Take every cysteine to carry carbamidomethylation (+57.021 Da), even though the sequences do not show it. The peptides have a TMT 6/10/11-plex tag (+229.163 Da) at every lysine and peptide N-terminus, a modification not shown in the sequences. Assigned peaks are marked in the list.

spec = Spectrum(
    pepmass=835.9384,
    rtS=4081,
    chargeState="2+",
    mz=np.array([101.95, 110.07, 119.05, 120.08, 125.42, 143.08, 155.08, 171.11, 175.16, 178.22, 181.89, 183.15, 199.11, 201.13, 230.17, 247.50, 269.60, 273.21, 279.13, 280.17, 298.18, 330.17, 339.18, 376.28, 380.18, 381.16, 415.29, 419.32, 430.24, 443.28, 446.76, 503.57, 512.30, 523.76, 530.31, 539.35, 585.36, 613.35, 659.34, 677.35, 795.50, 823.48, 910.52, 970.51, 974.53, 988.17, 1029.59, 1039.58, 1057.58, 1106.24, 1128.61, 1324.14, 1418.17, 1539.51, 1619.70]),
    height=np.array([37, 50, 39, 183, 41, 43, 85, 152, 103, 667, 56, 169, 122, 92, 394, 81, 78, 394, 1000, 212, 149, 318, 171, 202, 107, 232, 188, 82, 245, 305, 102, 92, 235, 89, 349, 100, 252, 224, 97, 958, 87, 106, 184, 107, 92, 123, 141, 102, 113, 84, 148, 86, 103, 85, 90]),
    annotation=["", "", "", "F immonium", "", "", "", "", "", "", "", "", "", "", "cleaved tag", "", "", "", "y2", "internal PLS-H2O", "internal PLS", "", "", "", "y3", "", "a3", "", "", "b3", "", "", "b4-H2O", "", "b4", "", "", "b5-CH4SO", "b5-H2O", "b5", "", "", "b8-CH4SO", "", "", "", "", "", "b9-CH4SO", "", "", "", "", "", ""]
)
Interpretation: GGVSM(ox)PLSFAVTPY 80%
Measured neutral mass: 1669.862 Da

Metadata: The sample analysed here came from Mus musculus. Sample conditions: run type: fraction series; material: tibialis anterior muscle. Proteins were proteolysed with trypsin. MS/MS on LTQ Orbitrap Elite, fragmentation by HCD.